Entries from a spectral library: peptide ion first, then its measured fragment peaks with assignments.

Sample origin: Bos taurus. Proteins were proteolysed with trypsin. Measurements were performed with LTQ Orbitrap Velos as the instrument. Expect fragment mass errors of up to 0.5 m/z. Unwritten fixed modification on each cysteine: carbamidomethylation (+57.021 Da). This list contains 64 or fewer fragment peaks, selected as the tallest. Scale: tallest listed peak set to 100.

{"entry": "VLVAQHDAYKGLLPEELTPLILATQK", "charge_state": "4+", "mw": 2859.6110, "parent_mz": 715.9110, "msms": [[442.5, 45, "y_8^2"], [447.4, 9, "y_4"], [493.0, 11, "y_9^2"], [560.4, 8, "y_5"], [589.0, 19], [621.5, 6], [626.8, 14], [645.0, 21], [648.6, 9, "b_12^2 or b_6"], [651.1, 8], [654.4, 27], [655.5, 7], [658.8, 12], [660.3, 100, "b_18^3"], [673.5, 7, "y_6"], [674.6, 9], [678.1, 6], [681.1, 8], [684.4, 7], [686.4, 10], [687.4, 7], [730.3, 10, "b_20^3"], [767.4, 11], [768.3, 17], [777.6, 7], [781.5, 8], [786.6, 15, "y_7"], [787.7, 9, "y_7+i"], [791.8, 9], [796.7, 7], [798.5, 6], [800.2, 8], [803.6, 9], [805.8, 41, "b_22^3"], [807.9, 6], [816.0, 9], [817.8, 17, "b_15^2"], [818.7, 13], [820.8, 7], [829.1, 22], [829.8, 14], [834.6, 9, "b_8"], [835.7, 6, "b_8+i"], [844.9, 9], [865.6, 7, "y_8-H2O"], [875.7, 57], [876.6, 9], [877.8, 22], [878.6, 9], [882.7, 89, "b_16^2"], [883.6, 64], [884.6, 30], [916.6, 7], [933.7, 6], [939.3, 48, "b_17^2"], [940.1, 13], [960.6, 6], [980.8, 16], [989.8, 68, "b_18^2"], [990.7, 13], [997.4, 9, "b_9"], [1017.6, 6], [1094.8, 8, "b_20^2"], [1151.5, 11, "b_21^2"]]}
How sure: 0.99

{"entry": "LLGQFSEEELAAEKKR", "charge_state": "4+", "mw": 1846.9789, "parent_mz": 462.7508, "msms": [[199.1, 13, "a_2"], [227.1, 10, "b_2"], [285.3, 12], [314.6, 8], [323.7, 11], [332.0, 16], [332.9, 10], [351.8, 9], [352.7, 14], [388.6, 15], [389.5, 10], [395.7, 13], [408.4, 23], [412.5, 15], [413.5, 8], [416.4, 11], [418.8, 11], [430.6, 20], [431.5, 8], [434.3, 14], [435.2, 10], [472.8, 21, "y_8^2"], [479.7, 8, "y_12^3"], [497.5, 15], [498.4, 12], [502.4, 9], [516.5, 9], [518.2, 8], [523.7, 15], [528.4, 21], [529.5, 24], [531.2, 8], [534.4, 9], [535.5, 41], [537.3, 80, "y_9^2"], [539.0, 24], [540.2, 15], [541.3, 66, "y_14^3 or b_5-H2O"], [542.3, 11], [544.9, 100], [545.9, 9], [547.4, 8], [549.2, 18], [551.3, 35], [551.9, 17], [553.1, 18], [553.9, 14], [558.6, 8], [559.3, 12, "b_5"], [561.6, 21], [562.4, 21], [567.3, 13], [573.2, 10], [579.0, 13], [580.2, 13], [592.9, 14], [601.9, 51, "y_10^2"], [618.6, 17], [623.6, 12], [636.7, 14], [639.4, 9], [645.4, 27], [709.8, 9], [719.0, 44, "y_12^2"]]}
How sure: 0.99

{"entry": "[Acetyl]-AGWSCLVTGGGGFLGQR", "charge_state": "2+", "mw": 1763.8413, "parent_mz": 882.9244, "msms": [[303.2, 8, "y_2"], [357.2, 12, "b_3"], [360.4, 23, "y_3"], [473.3, 31, "y_4"], [495.2, 12], [513.3, 9], [586.2, 18, "b_5-H2O"], [596.4, 11], [620.4, 18, "y_5"], [625.5, 7], [626.3, 26], [637.5, 9], [676.8, 6], [677.5, 26, "y_6"], [703.4, 9], [705.0, 9, "y_14^2"], [715.6, 12], [717.3, 47, "b_6"], [734.5, 26, "y_7"], [742.9, 7], [762.3, 6], [788.9, 6, "y_15-H2O^2"], [791.5, 38, "y_8"], [798.3, 9, "b_7-H2O or y_15^2"], [804.5, 7], [815.1, 13], [816.4, 80, "b_7"], [817.5, 12, "b_7+i"], [819.5, 7], [821.9, 6], [826.4, 22, "y_16^2"], [836.4, 10], [839.5, 9], [840.8, 9], [847.6, 9], [848.5, 72, "y_9"], [856.0, 9], [890.6, 6], [917.4, 31, "b_8"], [942.2, 7], [949.4, 100, "y_10"], [956.5, 19, "b_9-H2O"], [971.6, 7], [975.3, 8], [978.2, 11], [995.5, 6], [1017.5, 8], [1023.7, 22], [1027.7, 7], [1030.6, 8, "y_11-H2O"], [1031.5, 9, "b_10"], [1048.6, 17, "y_11"], [1081.3, 8], [1083.6, 6], [1088.5, 10, "b_11"], [1096.9, 7], [1101.3, 13], [1109.7, 10], [1132.4, 8], [1134.4, 7], [1145.5, 16, "b_12"], [1161.5, 6, "y_12"], [1292.5, 13, "b_13"], [1405.4, 49, "b_14"]]}
How sure: 0.99

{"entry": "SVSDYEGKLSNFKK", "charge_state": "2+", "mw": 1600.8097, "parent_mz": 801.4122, "msms": [[276.2, 8], [461.5, 9, "y_8^2"], [534.2, 12, "b_5-H2O"], [536.4, 8, "y_4"], [598.6, 12], [607.5, 50, "y_10^2"], [623.4, 35, "y_5"], [624.5, 11, "y_5+i"], [644.2, 11], [652.4, 8], [665.1, 24, "y_11^2"], [670.2, 25], [670.9, 10], [681.4, 14, "b_6"], [691.1, 8], [699.6, 23], [700.3, 8], [708.6, 85, "y_12^2"], [709.5, 9], [718.5, 9, "y_6-H2O"], [720.3, 8, "b_7-H2O"], [736.5, 46, "y_6"], [737.6, 100], [738.6, 13], [740.6, 8], [749.2, 13], [752.2, 8], [754.6, 9], [757.1, 9], [758.2, 21, "y_13^2"], [759.3, 11], [761.1, 10], [767.5, 10], [769.2, 21], [770.2, 20], [771.5, 18], [774.8, 13], [775.5, 22], [776.5, 8], [822.6, 8], [903.7, 10], [904.6, 15, "y_8-NH3"], [905.5, 11, "y_8-NH3+i"], [921.5, 84, "y_8"], [922.6, 48, "y_8+i"], [923.6, 9], [951.7, 10], [961.5, 11, "b_9-H2O"], [979.6, 13, "b_9"], [1032.5, 10, "y_9-H2O"], [1050.5, 39, "y_9"], [1051.6, 19, "y_9+i"], [1141.4, 10], [1180.5, 10, "b_11"], [1202.6, 8], [1213.6, 18, "y_10"], [1214.7, 8, "y_10+i"], [1269.6, 10], [1327.6, 18, "b_12"], [1328.6, 19, "y_11"], [1415.6, 19, "y_12"], [1416.7, 9, "y_12+i"], [1455.6, 18, "b_13"], [1456.6, 13, "b_13+i"]]}
How sure: 0.99